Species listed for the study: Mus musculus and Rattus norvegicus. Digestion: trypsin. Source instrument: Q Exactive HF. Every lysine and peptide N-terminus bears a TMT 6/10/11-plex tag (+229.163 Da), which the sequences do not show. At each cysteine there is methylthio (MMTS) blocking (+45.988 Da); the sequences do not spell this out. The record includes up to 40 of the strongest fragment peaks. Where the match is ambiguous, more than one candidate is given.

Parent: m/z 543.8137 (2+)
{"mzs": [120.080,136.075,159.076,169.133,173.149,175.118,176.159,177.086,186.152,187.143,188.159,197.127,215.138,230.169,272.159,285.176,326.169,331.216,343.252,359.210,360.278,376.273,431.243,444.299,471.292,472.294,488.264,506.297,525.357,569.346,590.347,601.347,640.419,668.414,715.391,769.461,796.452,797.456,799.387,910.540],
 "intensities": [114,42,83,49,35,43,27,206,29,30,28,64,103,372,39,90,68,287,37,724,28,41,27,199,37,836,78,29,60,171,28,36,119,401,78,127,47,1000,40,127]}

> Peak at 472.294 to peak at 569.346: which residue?
The distance between the peaks is 97.052, which fits the residue mass of proline (P), 97.053.

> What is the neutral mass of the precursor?
The value is 1085.613 Da, the product of (m/z − 1.00728) and 2.

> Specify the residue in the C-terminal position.
It is glycine (G).

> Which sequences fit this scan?
ELPVELTG (99%)

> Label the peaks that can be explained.
y2 177.086; b1 359.210; b2 472.294; b3 569.346; b4 668.414; b5 797.456; b6 910.540; y2-H2O 159.076; y3-H2O 272.159; a1 331.216; a2 444.299; a4 640.419; a5 769.461; PV-CO internal 169.133; LT-CO internal 187.143; PV internal 197.127; LT internal 215.138; PVE internal 326.169; cleaved tag 230.169